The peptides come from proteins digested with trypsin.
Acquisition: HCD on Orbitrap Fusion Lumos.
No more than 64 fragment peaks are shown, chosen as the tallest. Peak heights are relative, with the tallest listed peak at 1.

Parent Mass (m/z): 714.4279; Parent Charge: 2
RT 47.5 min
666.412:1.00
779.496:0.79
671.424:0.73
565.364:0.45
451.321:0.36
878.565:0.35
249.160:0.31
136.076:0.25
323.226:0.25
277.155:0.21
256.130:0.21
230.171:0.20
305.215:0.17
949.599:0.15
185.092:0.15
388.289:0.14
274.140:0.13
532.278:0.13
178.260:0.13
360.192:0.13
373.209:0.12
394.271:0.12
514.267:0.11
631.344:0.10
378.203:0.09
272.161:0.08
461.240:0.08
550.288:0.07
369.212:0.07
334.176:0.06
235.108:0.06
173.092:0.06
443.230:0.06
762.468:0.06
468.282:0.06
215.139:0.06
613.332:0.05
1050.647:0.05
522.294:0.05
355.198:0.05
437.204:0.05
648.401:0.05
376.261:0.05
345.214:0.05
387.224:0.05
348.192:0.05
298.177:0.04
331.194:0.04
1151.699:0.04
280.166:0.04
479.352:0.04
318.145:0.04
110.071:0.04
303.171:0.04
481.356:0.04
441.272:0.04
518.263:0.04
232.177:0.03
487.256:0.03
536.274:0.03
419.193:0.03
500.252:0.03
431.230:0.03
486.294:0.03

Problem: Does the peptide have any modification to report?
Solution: Yes, specifically a TMTpro tag on K10.

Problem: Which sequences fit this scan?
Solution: YLTTAVITNK(+304.21)
Reliability: very high, 99%

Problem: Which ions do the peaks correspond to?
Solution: 666.412 = y3, 779.496 = y4, 565.364 = y2, 451.321 = y1, 878.565 = y5, 249.160 = a2, 136.076 = Imm-Y, 277.155 = b2, 256.130 = internal-TTA-H2O, 305.215 = intact tag, 949.599 = y6, 274.140 = internal-TTA, 532.278 = b5-H2O, 360.192 = b3-H2O, 373.209 = internal-TTAV, 631.344 = b6-H2O, 378.203 = b3, 272.161 = internal-TAV, 461.240 = b4-H2O, 550.288 = b5, 173.092 = internal-TA, 762.468 = y4-NH3, 215.139 = internal-LT, 1050.647 = y7, 522.294 = a5, 648.401 = y3-H2O, 387.224 = internal-LTTA, 1151.699 = y8

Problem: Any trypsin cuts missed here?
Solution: None were missed.

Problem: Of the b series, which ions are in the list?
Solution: b2, b3 and b5.

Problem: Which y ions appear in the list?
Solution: y1, y2, y3, y4, y5, y6, y7 and y8.